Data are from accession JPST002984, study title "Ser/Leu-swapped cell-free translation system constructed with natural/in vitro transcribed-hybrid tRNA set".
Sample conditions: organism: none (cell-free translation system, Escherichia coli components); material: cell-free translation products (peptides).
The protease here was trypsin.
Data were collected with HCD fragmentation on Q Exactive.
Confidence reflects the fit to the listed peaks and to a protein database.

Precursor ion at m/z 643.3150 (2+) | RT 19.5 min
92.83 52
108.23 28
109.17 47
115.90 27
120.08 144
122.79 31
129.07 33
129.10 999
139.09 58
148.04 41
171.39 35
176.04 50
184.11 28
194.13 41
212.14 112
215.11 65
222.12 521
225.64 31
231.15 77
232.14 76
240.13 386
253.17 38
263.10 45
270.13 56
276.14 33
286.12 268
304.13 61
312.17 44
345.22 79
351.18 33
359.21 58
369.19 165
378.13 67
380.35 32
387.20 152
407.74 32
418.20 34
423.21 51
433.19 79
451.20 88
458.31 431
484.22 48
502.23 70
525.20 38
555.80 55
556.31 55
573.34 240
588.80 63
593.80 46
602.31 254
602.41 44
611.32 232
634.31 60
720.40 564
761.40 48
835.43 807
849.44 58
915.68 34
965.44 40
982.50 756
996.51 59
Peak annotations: none made
Peptide matches: none found